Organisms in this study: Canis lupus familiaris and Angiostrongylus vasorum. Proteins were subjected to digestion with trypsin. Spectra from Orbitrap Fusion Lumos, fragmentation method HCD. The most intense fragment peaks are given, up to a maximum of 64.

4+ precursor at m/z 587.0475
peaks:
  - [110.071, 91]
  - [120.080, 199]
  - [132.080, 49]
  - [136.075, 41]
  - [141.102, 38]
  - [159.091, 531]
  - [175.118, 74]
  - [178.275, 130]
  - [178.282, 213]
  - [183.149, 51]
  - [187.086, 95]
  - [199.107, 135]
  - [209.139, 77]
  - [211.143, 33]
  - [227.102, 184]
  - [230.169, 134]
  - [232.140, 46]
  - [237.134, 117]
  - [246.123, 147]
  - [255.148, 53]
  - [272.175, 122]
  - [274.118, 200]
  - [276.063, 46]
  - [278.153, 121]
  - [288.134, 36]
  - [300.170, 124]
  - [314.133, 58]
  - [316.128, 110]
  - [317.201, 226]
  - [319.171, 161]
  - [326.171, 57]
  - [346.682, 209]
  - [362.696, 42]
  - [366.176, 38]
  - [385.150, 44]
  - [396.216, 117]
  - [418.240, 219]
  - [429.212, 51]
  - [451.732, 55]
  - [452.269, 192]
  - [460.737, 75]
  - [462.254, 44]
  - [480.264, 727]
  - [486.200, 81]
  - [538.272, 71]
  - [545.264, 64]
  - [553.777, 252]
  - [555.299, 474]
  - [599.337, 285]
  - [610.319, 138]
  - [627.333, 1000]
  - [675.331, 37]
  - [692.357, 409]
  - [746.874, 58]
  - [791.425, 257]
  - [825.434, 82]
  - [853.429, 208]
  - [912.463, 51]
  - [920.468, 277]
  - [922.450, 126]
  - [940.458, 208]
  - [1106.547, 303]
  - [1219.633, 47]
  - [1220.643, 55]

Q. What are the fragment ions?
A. b3 (627.333), b2 (480.264), imm W (159.091), y5 (555.299), y6 (692.357), y9 (1106.547), a3 (599.337), y8 (920.468), y7 (791.425), y9++ (553.777), b1 (317.201), y4 (418.240), y6++ (346.682), b5 (853.429), b6 (940.458), SW internal (274.118), imm F (120.080), a2 (452.269), PE internal (227.102), y3 (319.171), SW-CO internal (246.123), y10++ (610.319), PE-CO internal (199.107), tag ion (230.169), b6-H2O (922.450), WL internal (300.170), WL-CO internal (272.175), y5++ (278.153), y7++ (396.216), VH internal (237.134), WE internal (316.128), imm H (110.071), a5 (825.434), VH-CO internal (209.139), y8++ (460.737), y1 (175.118), y5-NH3 (538.272), y9-NH3++ (545.264), PES internal (314.133), y12++ (746.874), y8-H2O++ (451.732), y10 M+1 (1220.643), LWE internal (429.212), a6 (912.463), y10 (1219.633), y2 (232.140), b2-H2O (462.254), imm Y (136.075), EVH internal (366.176), y6-NH3 (675.331), WE-CO internal (288.134)

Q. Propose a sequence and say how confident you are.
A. [+229.1629]-SYFPESWLWEVHHVSGR (near certain, 99%)

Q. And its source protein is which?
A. Complement C5 (C5, A0A8I3NVC1, Canis lupus), residues 766 to 782; number of other genes with the same peptide: 1.

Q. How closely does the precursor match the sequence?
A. Calc. m/z 587.0471, error +0.7 ppm.